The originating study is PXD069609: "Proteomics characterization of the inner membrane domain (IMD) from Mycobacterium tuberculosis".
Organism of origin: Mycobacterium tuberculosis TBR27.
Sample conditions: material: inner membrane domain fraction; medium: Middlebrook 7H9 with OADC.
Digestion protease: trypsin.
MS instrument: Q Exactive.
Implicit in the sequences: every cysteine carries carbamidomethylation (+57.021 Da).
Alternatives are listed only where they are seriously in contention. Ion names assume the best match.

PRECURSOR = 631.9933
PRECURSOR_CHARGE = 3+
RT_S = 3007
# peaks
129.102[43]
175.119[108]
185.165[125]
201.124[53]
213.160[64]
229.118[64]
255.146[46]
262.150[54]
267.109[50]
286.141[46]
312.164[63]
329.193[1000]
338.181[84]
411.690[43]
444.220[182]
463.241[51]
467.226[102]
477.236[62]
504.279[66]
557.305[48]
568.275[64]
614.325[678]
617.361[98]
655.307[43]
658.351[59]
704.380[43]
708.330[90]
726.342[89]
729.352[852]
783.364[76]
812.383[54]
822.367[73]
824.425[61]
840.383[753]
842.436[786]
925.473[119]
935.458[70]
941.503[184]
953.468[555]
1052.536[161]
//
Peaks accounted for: y1+ at 175.12; internal LV-CO at 185.17; b2+ at 201.12; internal LV at 213.16; internal ID at 229.12; y2-NH3+ at 255.15; internal HE at 267.11; internal IDG at 286.14; y3-NH3+ at 312.16; y3+ at 329.19; b3+ at 338.18; b9-H2O++ at 411.69; y4+ at 444.22; b4+ at 467.23; b10++ at 477.24; y5+ at 557.31; b5+ at 568.28; y6+ at 614.33; b6+ at 655.31; b7-H2O+ at 708.33; b7+ at 726.34; y7+ at 729.35; b8+ at 783.36; a9+ at 812.38; b9-H2O+ at 822.37; y8-H2O+ at 824.43; b9+ at 840.38; y8+ at 842.44; a10+ at 925.47; b10-H2O+ at 935.46; y9+ at 941.50; b10+ at 953.47; b11+ at 1052.54
Proposed sequence: TVHETSAGGLVIDGIDGPR - 99%
Mods: none
Chemical formula: C80H132N24O29
Monoisotopic mass: 1892.9592 Da
Precursor mass error: -0.6 ppm
Explained intensity: 94%
Cleavages seen: 16 of 18
From protein: Putative mutator protein MutT4 (mutT4, P9WIX7)
Residues: 61-79